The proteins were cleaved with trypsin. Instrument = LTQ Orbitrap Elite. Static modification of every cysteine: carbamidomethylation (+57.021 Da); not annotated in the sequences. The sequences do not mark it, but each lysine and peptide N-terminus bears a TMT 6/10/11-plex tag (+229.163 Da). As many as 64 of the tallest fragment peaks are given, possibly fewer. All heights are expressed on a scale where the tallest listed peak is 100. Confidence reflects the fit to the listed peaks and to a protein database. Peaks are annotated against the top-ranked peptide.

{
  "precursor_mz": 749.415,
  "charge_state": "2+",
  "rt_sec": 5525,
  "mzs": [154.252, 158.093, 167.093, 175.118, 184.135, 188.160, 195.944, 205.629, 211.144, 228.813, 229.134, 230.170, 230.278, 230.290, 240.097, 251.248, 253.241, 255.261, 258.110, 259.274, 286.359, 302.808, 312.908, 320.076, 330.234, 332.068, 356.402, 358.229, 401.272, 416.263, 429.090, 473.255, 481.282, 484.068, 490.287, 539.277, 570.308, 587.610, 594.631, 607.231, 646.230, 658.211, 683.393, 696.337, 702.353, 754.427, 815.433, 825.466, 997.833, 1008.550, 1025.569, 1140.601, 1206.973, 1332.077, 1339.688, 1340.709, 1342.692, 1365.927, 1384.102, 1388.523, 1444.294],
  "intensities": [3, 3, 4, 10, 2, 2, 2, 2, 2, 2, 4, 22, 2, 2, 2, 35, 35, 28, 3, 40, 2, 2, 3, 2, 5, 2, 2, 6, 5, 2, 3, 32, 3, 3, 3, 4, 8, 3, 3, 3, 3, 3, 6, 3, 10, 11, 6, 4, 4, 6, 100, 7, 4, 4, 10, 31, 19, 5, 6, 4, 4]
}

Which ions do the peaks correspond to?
{"158.093": "y1-NH3", "175.118": "y1", "230.170": "cleaved tag", "330.234": "a1", "358.229": "b1", "416.263": "y3", "473.255": "b2", "570.308": "b3", "683.393": "b4", "754.427": "b5", "815.433": "y7", "825.466": "b6", "1008.550": "y9-NH3", "1025.569": "y9", "1140.601": "y10"}

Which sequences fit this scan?
QDPLAAQEQLR
Conf.: confident